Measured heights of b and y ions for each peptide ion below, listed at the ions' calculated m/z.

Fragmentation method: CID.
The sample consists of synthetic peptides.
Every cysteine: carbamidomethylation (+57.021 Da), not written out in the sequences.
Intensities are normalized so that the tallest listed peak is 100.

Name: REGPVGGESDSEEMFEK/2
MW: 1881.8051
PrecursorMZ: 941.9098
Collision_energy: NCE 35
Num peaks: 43
276.155 5 y2
286.151 3 b2
423.224 17 y3
435.209 3 b9 2+
440.225 5 b4
492.723 5 b10 2+
507.708 3 y8 2+
536.239 3 b11 2+
539.294 23 b5
551.224 5 y9 2+
554.264 22 y4
596.315 9 b6
600.760 6 b12 2+
615.745 3 y10 2+
644.256 3 y11 2+
653.337 8 b7
665.281 23 b13 2+
672.767 6 y12 2+
683.307 20 y5
722.301 52 y13 2+
730.802 17 b14 2+
770.827 6 y14 2+
782.379 31 b8
799.338 14 y15 2+
804.336 9 b15 2+
812.349 12 y6
863.859 3 y16 2+
868.857 20 b16 2+
869.411 23 b9
899.382 77 y7
984.438 100 b10
1014.408 5 y8
1071.470 8 b11
1101.440 17 y9
1200.513 31 b12
1287.505 6 y11
1329.555 52 b13
1344.526 12 y12
1443.594 6 y13
1460.596 48 b14
1597.669 5 y15
1607.664 30 b15
1736.707 30 b16

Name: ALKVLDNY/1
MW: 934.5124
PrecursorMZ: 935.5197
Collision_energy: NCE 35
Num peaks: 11
296.124 1 y2
313.223 4 b3
411.151 4 y3
412.292 34 b4
524.235 2 y4
525.376 39 b5
623.304 12 y5
640.403 100 b6
751.398 30 y6
754.446 89 b7
864.483 2 y7

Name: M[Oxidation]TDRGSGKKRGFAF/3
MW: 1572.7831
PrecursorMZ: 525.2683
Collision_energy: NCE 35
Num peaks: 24
166.086 15 y1
237.123 5 y2
249.090 8 b2
363.208 14 y6 2+
364.117 12 b3
384.192 3 y3
425.198 14 b8 2+
427.256 10 y7 2+
441.213 3 y4
455.767 14 y8 2+
489.245 58 b9 2+
567.296 8 b10 2+
577.240 2 b5
595.807 5 b11 2+
597.314 17 y5
605.844 42 y11 2+
663.357 15 y12 2+
664.272 14 b6
669.341 14 b12 2+
704.859 100 b13 2+
713.881 44 y13 2+
721.293 8 b7
725.409 31 y6
849.388 7 b8

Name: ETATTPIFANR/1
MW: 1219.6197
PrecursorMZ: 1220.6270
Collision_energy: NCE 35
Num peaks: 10
360.199 2 y3
507.267 4 y4
601.283 1 b6
714.367 1 b7
717.404 27 y6
818.452 13 y7
861.435 2 b8
919.500 7 y8
990.537 13 y9
1091.584 100 y10

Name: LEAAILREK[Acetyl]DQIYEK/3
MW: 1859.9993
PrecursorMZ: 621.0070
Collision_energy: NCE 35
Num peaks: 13
243.134 8 b2
314.171 2 b3
385.208 2 b4
498.292 2 b5
533.816 1 b9 2+
611.376 1 b6
680.361 2 y5
682.364 12 y10 2+
738.906 10 y11 2+
774.425 14 y12 2+
795.388 1 y6
809.944 100 y13 2+
874.465 9 y14 2+

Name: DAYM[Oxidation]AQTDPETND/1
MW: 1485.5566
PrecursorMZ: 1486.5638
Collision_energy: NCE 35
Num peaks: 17
478.178 1 y4
497.170 9 b4
568.207 8 b5
575.231 39 y5
690.258 15 y6
696.266 20 b6
791.305 12 y7
797.313 24 b7
912.340 100 b8
919.364 15 y8
990.401 21 y9
1137.436 13 y10
1138.436 51 b10
1239.483 49 b11
1300.500 27 y11
1353.526 46 b12
1371.537 3 y12

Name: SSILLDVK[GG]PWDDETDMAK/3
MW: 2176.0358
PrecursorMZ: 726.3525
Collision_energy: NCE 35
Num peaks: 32
283.136 1 y5 2+
288.155 9 b3
349.190 4 y3
401.239 14 b4
462.684 2 y8 2+
464.217 2 y4
485.782 19 b8 2+
514.324 15 b5
555.724 3 y9 2+
565.265 5 y5
604.250 100 y10 2+
627.348 3 b10 2+
629.350 9 b6
684.862 7 b11 2+
694.308 11 y6
742.375 2 b12 2+
774.854 25 y12 2+
806.896 5 b13 2+
809.335 10 y7
832.367 96 y13 2+
857.420 2 b14 2+
888.909 41 y14 2+
914.934 2 b15 2+
924.362 12 y8
945.451 88 y15 2+
970.557 42 b8
980.454 2 b16 2+
1001.993 9 y16 2+
1015.972 4 b17 2+
1045.509 1 y17 2+
1110.441 7 y9
1207.494 28 y10

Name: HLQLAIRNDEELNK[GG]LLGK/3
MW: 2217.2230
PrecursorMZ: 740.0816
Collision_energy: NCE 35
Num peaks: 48
246.650 1 b4 2+
251.150 32 b2
282.169 1 b5 2+
317.218 8 y3
336.724 1 y5 2+
338.711 2 b6 2+
379.209 4 b3
393.745 2 y6 2+
416.761 3 b7 2+
430.302 8 y4
450.287 3 y7 2+
473.783 6 b8 2+
492.293 9 b4
514.809 34 y8 2+
531.296 19 b9 2+
563.330 7 b5
579.330 7 y9 2+
595.817 14 b10 2+
636.843 7 y10 2+
660.339 35 b11 2+
672.440 19 y5
676.414 20 b6
693.865 10 y11 2+
716.881 23 b12 2+
771.915 15 y12 2+
773.902 14 b13 2+
786.483 10 y6
828.457 14 y13 2+
832.515 7 b7
863.976 26 y14 2+
894.971 18 b14 2+
899.567 24 y7
920.518 52 y15 2+
946.558 6 b8
951.513 28 b15 2+
984.547 100 y16 2+
1008.055 38 b16 2+
1028.610 12 y8
1036.566 14 b17 2+
1041.089 71 y17 2+
1061.585 6 b9
1157.652 14 y9
1190.628 12 b10
1272.679 1 y10
1319.670 3 b11
1386.722 1 y11
1432.754 1 b12
1546.797 1 b13

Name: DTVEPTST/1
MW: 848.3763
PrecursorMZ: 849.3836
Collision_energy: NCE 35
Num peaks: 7
405.198 100 y4
445.193 7 b4
534.241 17 y5
542.246 1 b5
633.309 7 y6
643.293 10 b6
730.325 35 b7

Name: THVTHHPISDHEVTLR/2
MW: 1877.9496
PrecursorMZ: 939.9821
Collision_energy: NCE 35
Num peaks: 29
338.182 4 b3
389.251 2 y3
439.230 2 b4
488.319 5 y4
576.289 7 b5
617.362 2 y5
652.341 5 y11 2+
696.326 4 b12 2+
713.348 33 b6
720.871 2 y12 2+
754.421 49 y6
771.395 11 y13 2+
820.929 17 y14 2+
852.926 2 b15 2+
869.448 3 y7
889.458 4 y15 2+
923.485 3 b8
956.480 6 y8
1010.517 2 b9
1069.564 3 y9
1125.544 27 b10
1166.616 100 y10
1262.603 1 b11
1303.675 35 y11
1391.645 3 b12
1440.734 8 y12
1490.714 3 b13
1541.782 6 y13
1704.845 2 b15

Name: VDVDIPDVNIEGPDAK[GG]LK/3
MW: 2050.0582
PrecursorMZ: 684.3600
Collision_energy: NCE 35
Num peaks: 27
215.103 5 b2
314.171 4 b3
344.703 2 y5 2+
393.229 3 y6 2+
421.740 3 y7 2+
429.198 8 b4
486.261 3 y8 2+
502.335 2 y3
542.282 28 b5
542.803 9 y9 2+
573.372 5 y4
599.825 5 y10 2+
639.335 3 b6
649.359 4 y11 2+
688.399 1 y5
754.362 3 b7
755.399 100 y13 2+
785.452 4 y6
811.941 14 y14 2+
842.473 9 y7
853.430 2 b8
869.455 30 y15 2+
896.442 1 b16 2+
918.989 68 y16 2+
967.473 3 b9
971.516 6 y8
976.502 4 y17 2+

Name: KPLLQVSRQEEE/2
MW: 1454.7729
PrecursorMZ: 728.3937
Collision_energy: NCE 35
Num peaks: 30
226.155 5 b2
277.103 2 y2
339.239 10 b3
340.229 2 b6 2+
406.146 1 y3
438.707 1 y7 2+
452.323 25 b4
461.795 6 b8 2+
502.736 3 y8 2+
525.825 13 b9 2+
534.204 6 y4
559.278 1 y9 2+
580.382 15 b5
590.346 51 b10 2+
615.820 5 y10 2+
654.867 100 b11 2+
664.346 63 y11 2+
679.450 25 b6
690.305 14 y5
766.482 8 b7
777.337 42 y6
876.406 41 y7
922.583 16 b8
1004.464 50 y8
1050.642 6 b9
1117.548 58 y9
1179.684 9 b10
1230.632 29 y10
1308.727 2 b11
1327.685 38 y11

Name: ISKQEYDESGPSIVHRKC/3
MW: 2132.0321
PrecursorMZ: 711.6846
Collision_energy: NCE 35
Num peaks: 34
329.218 4 b3
350.190 3 y5 2+
457.277 13 b4
463.245 6 y3
498.774 13 y8 2+
527.285 8 y9 2+
569.257 4 b10 2+
570.801 26 y10 2+
586.320 14 b5
600.303 22 y4
617.783 4 b11 2+
635.322 55 y11 2+
661.299 4 b12 2+
692.836 17 y12 2+
699.372 35 y5
749.383 9 b6
767.375 1 b14 2+
774.367 53 y13 2+
812.456 5 y6
835.905 3 b15 2+
838.888 86 y14 2+
864.410 14 b7
899.488 3 y7
902.918 100 y15 2+
913.955 8 b16 2+
966.965 32 y16 2+
978.003 12 b17 2+
993.452 8 b8
996.541 3 y8
1010.481 23 y17 2+
1053.562 4 y9
1080.484 3 b9
1137.506 1 b10
1269.637 3 y11

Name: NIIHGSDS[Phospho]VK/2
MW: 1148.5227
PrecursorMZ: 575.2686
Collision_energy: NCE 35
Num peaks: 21
228.134 49 b2
246.181 11 y2
341.218 35 b3
369.182 1 b7 2+
405.163 18 y7 2+
413.180 70 y3
452.682 4 b8 2+
461.705 61 y8 2+
478.277 44 b4
502.216 2 b9 2+
518.247 100 y9 2+
528.207 8 y4
535.299 16 b5
615.239 5 y5
622.331 3 b6
672.260 50 y6
737.358 21 b7
809.319 93 y7
904.356 5 b8
922.403 61 y8
1003.424 3 b9